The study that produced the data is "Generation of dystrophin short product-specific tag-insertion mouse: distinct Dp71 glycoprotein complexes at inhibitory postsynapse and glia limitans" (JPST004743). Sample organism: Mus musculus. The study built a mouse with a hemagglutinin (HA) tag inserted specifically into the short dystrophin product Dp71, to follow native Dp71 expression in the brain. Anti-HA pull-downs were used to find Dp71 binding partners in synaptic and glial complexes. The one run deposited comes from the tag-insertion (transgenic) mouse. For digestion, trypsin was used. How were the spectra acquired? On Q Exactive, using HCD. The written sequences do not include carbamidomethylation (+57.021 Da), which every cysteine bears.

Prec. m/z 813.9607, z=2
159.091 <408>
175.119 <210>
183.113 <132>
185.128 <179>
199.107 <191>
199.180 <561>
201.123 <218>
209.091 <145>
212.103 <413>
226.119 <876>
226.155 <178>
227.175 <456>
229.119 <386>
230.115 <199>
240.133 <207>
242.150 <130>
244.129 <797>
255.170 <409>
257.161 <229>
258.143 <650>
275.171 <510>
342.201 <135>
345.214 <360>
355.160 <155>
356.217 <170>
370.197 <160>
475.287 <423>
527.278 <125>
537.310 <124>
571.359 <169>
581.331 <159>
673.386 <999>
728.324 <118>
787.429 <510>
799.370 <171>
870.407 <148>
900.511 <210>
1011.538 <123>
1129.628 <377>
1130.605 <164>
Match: (fo)-IIDKTQLNPTSLQK (prob. 70%); or IIDK(fo)TQLNPTSLQK (prob. 15%); or something unlisted (prob. 15%)
The site of the modification is ambiguous.
Annotation for the leading candidate: y(6)+ 673.386, internal DK 244.129, y(2)-NH3+ 258.143, y(7)+ 787.429, y(2)+ 275.171, a(2)+ 227.175, y(4)+ 475.287, internal NP 212.103, b(2)+ 255.170, internal ID 229.119, y(10)+ 1129.628, y(2)-H2O+ 257.161, internal SL 201.123, y(8)+ 900.511, internal TQ 230.115, internal PT 199.107, b(3)+ 370.197, b(5)-H2O+ 581.331, a(3)+ 342.201, internal SL-H2O 183.113, internal QL 242.150, internal PTSLQ 527.278, y(9)-NH3+ 1011.538